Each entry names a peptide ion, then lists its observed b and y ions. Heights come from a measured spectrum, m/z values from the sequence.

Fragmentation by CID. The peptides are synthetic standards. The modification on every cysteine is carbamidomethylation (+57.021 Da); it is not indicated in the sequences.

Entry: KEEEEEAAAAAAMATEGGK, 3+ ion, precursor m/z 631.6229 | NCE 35
194.10 1 b3++
204.13 4 y2+
246.13 1 y5++
258.14 2 b2+
258.62 2 b4++
261.16 14 y3+
323.14 1 b5++
347.17 1 y7++
382.68 2 y8++
387.19 4 b3+
390.20 23 y4+
418.20 4 y9++
423.18 8 b7++
453.72 4 y10++
458.70 6 b8++
489.24 3 y11++
491.25 47 y5+
494.22 20 b9++
516.23 6 b4+
524.76 4 y12++
529.74 37 b10++
560.28 4 y13++
562.28 47 y6+
565.25 50 b11++
600.77 100 b12++
624.80 4 y14++
645.27 4 b5+
666.29 57 b13++
689.32 4 y15++
693.32 58 y7+
701.81 58 b14++
752.34 43 b15++
753.84 17 y16++
764.36 44 y8+
774.32 6 b6+
816.86 15 b16++
818.36 5 y17++
835.40 20 y9+
873.88 12 b18++
882.88 2 y18++
906.43 9 y10+
916.39 5 b8+
977.47 2 y11+
987.43 9 b9+
1048.51 2 y12+
1058.46 6 b10+
1119.55 1 y13+
1129.50 2 b11+
1200.54 1 b12+
1248.59 1 y14+
1331.58 1 b13+
1377.63 1 y15+
1402.62 1 b14+

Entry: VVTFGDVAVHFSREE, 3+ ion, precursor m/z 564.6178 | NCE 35
199.14 4 b2+
217.11 1 y3++
277.10 1 y2+
300.19 1 b3+
334.16 1 y5++
402.69 1 y6++
433.20 1 y3+
447.26 1 b4+
452.22 1 y7++
487.74 1 y8++
504.28 1 b5+
513.27 1 b10++
520.24 1 y4+
537.27 3 y9++
586.81 1 b11++
594.79 1 y10++
619.31 1 b6+
623.30 8 y11++
630.32 1 b12++
667.30 1 y5+
696.83 6 y12++
708.38 1 b13++
718.38 1 b7+
747.35 100 y13++
789.41 1 b8+
796.89 1 y14++
804.36 1 y6+
888.48 1 b9+
903.43 1 y7+
974.47 1 y8+
1025.54 1 b10+
1073.54 1 y9+
1172.61 1 b11+
1245.59 1 y11+

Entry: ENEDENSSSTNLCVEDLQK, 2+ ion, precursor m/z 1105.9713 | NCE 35
373.14 1 b3+
388.26 7 y3+
488.16 3 b4+
503.28 19 y4+
610.30 1 y10++
617.20 6 b5+
632.33 34 y5+
697.34 2 y12++
731.25 38 b6+
731.39 38 y6+
818.28 6 b7+
862.39 1 y15++
891.42 100 y7+
905.31 6 b8+
919.91 2 y16++
984.43 7 y17++
992.34 4 b9+
1004.51 38 y8+
1041.45 4 y18++
1093.39 2 b10+
1118.55 35 y9+
1207.43 6 b11+
1219.60 36 y10+
1306.63 45 y11+
1320.52 19 b12+
1393.66 39 y12+
1480.55 32 b13+
1480.69 32 y13+
1579.62 8 b14+
1594.74 17 y14+
1708.66 4 b15+
1723.78 5 y15+
1823.69 4 b16+
1838.81 4 y16+
1936.77 4 b17+
1967.85 1 y17+

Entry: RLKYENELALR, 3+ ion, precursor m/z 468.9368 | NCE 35
175.12 23 y1+
180.12 1 y3++
236.67 2 y4++
270.19 18 b2+
281.18 7 b4++
288.20 21 y2+
301.19 1 y5++
345.70 14 b5++
358.21 4 y6++
359.24 100 y3+
398.29 18 b3+
402.72 10 b6++
472.32 30 y4+
504.26 2 y8++
523.79 18 b8++
559.30 8 b9++
561.35 7 b4+
568.31 4 y9++
601.37 47 y5+
615.85 3 b10++
624.85 8 y10++
690.39 21 b5+
715.41 34 y6+
804.44 3 b6+
844.45 4 y7+
933.48 2 b7+
1007.52 2 y8+
1046.56 1 b8+
1117.60 1 b9+
1135.61 1 y9+

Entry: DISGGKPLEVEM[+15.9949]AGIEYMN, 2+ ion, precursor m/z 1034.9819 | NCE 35
316.15 1 b3+
373.17 1 b4+
427.16 15 y3+
430.19 5 b5+
449.24 1 b9++
498.77 1 b10++
556.21 17 y4+
558.29 15 b6+
563.29 1 b11++
655.34 2 b7+
669.29 22 y5+
672.33 2 b13++
700.84 7 b14++
726.31 13 y6+
757.38 11 b15++
768.43 23 b8+
797.35 17 y7+
820.39 4 y14++
821.90 30 b16++
848.90 8 y15++
877.41 19 y16++
897.47 33 b9+
903.43 75 b17++
920.93 24 y17++
944.39 21 y8+
968.96 100 b18++
996.54 42 b10+

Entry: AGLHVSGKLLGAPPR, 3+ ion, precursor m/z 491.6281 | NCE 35
175.12 6 y1+
185.12 2 y3++
220.63 1 y4++
239.64 1 b5++
242.15 3 b3+
249.15 1 y5++
272.17 4 y2+
283.16 1 b6++
305.69 9 y6++
311.67 1 b7++
362.23 5 y7++
369.22 59 y3+
375.72 13 b8++
379.21 19 b4+
426.28 3 y8++
432.26 62 b9++
440.26 23 y4+
454.79 9 y9++
478.28 30 b5+
497.28 100 y5+
498.30 36 y10++
517.31 10 b11++
547.84 46 y11++
552.83 28 b12++
565.31 10 b6+
601.36 2 b13++
610.37 57 y6+
616.37 23 y12++
622.33 14 b7+
672.91 2 y13++
723.45 11 y7+
750.43 37 b8+
851.55 1 y8+
863.51 13 b9+
908.57 1 y9+
976.59 1 b10+
995.60 1 y10+
1033.62 1 b11+
1104.65 1 b12+

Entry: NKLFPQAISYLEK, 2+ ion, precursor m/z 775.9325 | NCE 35
243.15 6 b2+
276.16 1 y2+
356.23 15 b3+
376.71 1 y6++
389.24 3 y3+
400.23 1 b7++
412.23 1 y7++
476.26 1 y8++
500.28 1 b9++
503.30 38 b4+
524.79 1 y9++
552.30 2 y4+
598.32 1 y10++
600.35 1 b5+
638.36 1 b11++
639.33 9 y5+
702.88 1 b12++
718.91 5 y12++
728.41 1 b6+
752.42 4 y6+
799.45 2 b7+
823.46 3 y7+
912.53 6 b8+
951.51 2 y8+
999.56 2 b9+
1048.57 100 y9+
1162.63 2 b10+
1195.64 57 y10+
1275.71 4 b11+
1308.72 28 y11+
1404.75 3 b12+

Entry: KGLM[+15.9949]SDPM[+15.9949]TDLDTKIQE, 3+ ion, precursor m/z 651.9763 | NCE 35
186.12 1 b2+
259.15 8 y4++
267.14 1 b5++
276.12 5 y2+
299.21 1 b3+
367.19 2 y6++
373.18 3 b7++
389.20 3 y3+
423.73 2 y7++
446.24 10 b4+
446.70 10 b8++
481.25 2 y8++
497.22 5 b9++
517.30 6 y4+
531.77 6 y9++
533.28 4 b5+
554.74 19 b10++
605.29 2 y10++
611.28 24 b11++
618.35 12 y5+
648.30 1 b6+
711.33 1 y12++
719.32 7 b13++
733.37 22 y6+
745.35 2 b7+
783.36 18 b14++
828.36 4 y14++
839.90 25 b15++
846.46 9 y7+
884.90 2 y15++
892.39 3 b8+
903.93 100 b16++
913.41 26 y16++
961.48 4 y8+
993.44 3 b9+
1062.53 4 y9+
1108.46 2 b10+
1209.57 1 y10+
1437.62 1 b13+

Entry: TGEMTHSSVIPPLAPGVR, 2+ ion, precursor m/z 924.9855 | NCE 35
274.19 1 y2+
288.12 1 b3+
331.21 1 y3+
419.16 1 b4+
428.26 9 y4+
460.29 1 y9++
499.30 7 y5+
520.21 1 b5+
522.24 1 b10++
553.34 1 y11++
612.38 1 y6+
619.30 1 b12++
657.27 7 b6+
665.39 2 y13++
709.44 5 y7+
711.36 1 b14++
744.30 6 b7+
781.43 1 y15++
788.40 1 b16++
806.49 100 y8+
831.33 4 b8+
837.93 1 b17++
845.95 1 y16++
874.46 1 y17++
919.57 11 y9+
930.40 4 b9+
1018.64 6 y10+
1043.48 63 b10+
1105.67 8 y11+
1140.54 1 b11+
1192.70 11 y12+
1237.59 1 b12+
1329.76 3 y13+
1350.67 4 b13+
1421.71 5 b14+
1430.81 1 y14+
1518.76 1 b15+
1561.85 1 y15+
1575.78 1 b16+
1674.85 1 b17+
1690.89 1 y16+

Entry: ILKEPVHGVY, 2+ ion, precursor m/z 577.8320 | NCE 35
182.08 7 y1+
227.18 19 b2+
281.15 2 y2+
336.18 1 y6++
338.17 8 y3+
355.27 6 b3+
409.25 7 b7++
437.76 18 b8++
464.75 76 y8++
475.23 19 y4+
484.31 29 b4+
487.30 100 b9++
521.29 25 y9++
581.37 1 b5+
671.35 38 y6+
680.43 10 b6+
800.39 34 y7+
817.49 22 b7+
874.51 4 b8+
928.49 55 y8+
973.58 6 b9+
1041.57 4 y9+

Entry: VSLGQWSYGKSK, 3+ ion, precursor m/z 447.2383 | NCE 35
147.11 1 y1+
181.62 1 y3++
187.11 12 b2+
210.13 1 y4++
234.14 1 y2+
291.67 1 y5++
300.19 1 b3+
335.18 1 y6++
357.21 1 b4+
362.24 1 y3+
419.26 5 y4+
428.22 8 y7++
485.27 1 b5+
492.25 2 y8++
520.76 38 y9++
553.79 1 b10++
577.30 87 y10++
582.32 2 y5+
597.30 2 b11++
620.82 100 y11++
669.36 1 y6+
671.35 1 b6+
758.38 1 b7+
855.44 1 y7+
1153.60 1 y10+

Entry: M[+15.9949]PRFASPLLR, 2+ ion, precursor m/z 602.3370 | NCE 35
175.12 25 y1+
245.10 7 b2+
288.20 12 y2+
293.19 1 y5++
310.15 4 b5++
401.20 15 b3+
401.29 15 y3+
402.20 13 b7++
402.24 13 y7++
458.74 13 b8++
480.29 47 y8++
498.34 33 y4+
515.28 17 b9++
528.82 35 y9++
548.26 25 b4+
585.37 100 y5+
619.30 8 b5+
656.41 23 y6+
706.33 22 b6+
803.39 52 b7+
803.48 52 y7+
916.47 48 b8+
959.58 11 y8+
1029.56 77 b9+
1056.63 10 y9+

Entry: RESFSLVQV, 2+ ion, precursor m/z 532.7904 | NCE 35
246.14 26 y2+
286.15 1 b2+
304.15 1 b5++
345.21 9 y3+
360.69 5 b6++
373.18 1 b3+
410.22 100 b7++
458.30 2 y4+
474.25 71 b8++
520.25 3 b4+
545.33 1 y5+
607.28 4 b5+
692.40 1 y6+
720.37 44 b6+
779.43 1 y7+
819.44 72 b7+
947.49 10 b8+